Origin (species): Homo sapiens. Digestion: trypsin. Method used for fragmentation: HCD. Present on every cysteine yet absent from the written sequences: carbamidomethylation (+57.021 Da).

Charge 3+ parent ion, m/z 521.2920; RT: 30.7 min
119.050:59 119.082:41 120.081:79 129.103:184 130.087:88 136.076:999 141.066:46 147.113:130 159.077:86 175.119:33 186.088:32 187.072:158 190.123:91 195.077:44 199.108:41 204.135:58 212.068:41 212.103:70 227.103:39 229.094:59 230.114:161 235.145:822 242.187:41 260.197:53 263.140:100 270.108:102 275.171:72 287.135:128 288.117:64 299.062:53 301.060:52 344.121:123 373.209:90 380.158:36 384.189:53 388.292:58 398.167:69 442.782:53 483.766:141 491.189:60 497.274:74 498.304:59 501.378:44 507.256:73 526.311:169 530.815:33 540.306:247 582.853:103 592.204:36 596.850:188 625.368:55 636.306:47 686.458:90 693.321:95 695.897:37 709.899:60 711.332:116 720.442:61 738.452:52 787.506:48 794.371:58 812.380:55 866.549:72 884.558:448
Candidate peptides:
1) YVGETQPTGQIKIK (prob. 99%)
PTMs: none; Calculated monoisotopic mass: 1560.8512 Da; Error: +1.9 ppm; Matched intensity: 60%; Taxon: Homo sapiens; Stretches of unproven order: Y1-V2, G3-Q6, G9-Q10
Marked peaks: 147.113 y1 | 260.197 y2 | 388.292 y3 | 501.378 y4 | 686.458 y6 | 787.506 y7 | 884.558 y8 | 442.782 y8²⁺ | 263.140 b2 | 129.103 y1-H2O | 130.087 y1-NH3 | 242.187 y2-H2O | 866.549 y8-H2O | 498.304 y9-NH3²⁺ | 235.145 a2 | 141.066 internal TG-H2O | 159.077 internal TG | 186.088 internal GQ | 187.072 internal GE | 199.108 internal PT | 212.103 internal TQ-H2O | 230.114 internal TQ | 287.135 internal TGQ | 384.189 internal QPTG | 497.274 internal PTGQI | 625.368 internal PTGQIK | 136.076 imm(Y)